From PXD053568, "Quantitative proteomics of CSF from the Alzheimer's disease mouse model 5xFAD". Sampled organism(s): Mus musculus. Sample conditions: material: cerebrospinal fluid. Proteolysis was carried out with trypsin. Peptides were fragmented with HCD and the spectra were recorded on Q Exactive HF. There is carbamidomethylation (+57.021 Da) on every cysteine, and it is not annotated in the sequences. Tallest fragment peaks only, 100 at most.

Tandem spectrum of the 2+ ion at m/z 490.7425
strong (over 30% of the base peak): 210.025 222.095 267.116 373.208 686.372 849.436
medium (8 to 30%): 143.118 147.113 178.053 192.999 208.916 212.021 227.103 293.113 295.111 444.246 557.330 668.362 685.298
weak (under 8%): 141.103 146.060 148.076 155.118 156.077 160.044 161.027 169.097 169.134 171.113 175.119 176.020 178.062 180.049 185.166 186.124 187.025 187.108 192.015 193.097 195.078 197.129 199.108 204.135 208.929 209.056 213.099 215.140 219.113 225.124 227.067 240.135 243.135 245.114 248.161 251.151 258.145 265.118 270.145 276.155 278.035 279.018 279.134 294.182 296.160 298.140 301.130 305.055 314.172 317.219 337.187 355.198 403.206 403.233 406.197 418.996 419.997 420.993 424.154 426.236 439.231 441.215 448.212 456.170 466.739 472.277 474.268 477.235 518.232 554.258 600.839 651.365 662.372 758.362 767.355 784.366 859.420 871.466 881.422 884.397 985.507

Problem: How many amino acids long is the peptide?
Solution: 8 residues.

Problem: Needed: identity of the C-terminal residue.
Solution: The residue is lysine (K).

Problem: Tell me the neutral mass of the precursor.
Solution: 979.470 Da, from (m/z − 1.00728) × 2.

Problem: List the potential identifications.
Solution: MYELAPEK
Assignment confidence: very high, 99%

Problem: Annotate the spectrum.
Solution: 141.10 (AP-CO internal) | 147.11 (y1) | 169.10 (AP internal) | 199.11 (PE-CO internal) | 215.14 (EL-CO internal) | 225.12 (EL-H2O internal) | 227.10 (PE internal) | 243.14 (EL internal) | 258.15 (y2-H2O) | 265.12 (YE-CO internal) | 267.12 (a2) | 276.16 (y2) | 293.11 (YE internal) | 295.11 (b2) | 296.16 (ELA-H2O internal) | 298.14 (APE internal) | 314.17 (ELA internal) | 355.20 (y3-H2O) | 373.21 (y3) | 406.20 (YEL internal) | 424.15 (b3) | 426.24 (y4-H2O) | 444.25 (y4) | 477.24 (YELA internal) | 557.33 (y5) | 668.36 (y6-H2O) | 686.37 (y6) | 849.44 (y7)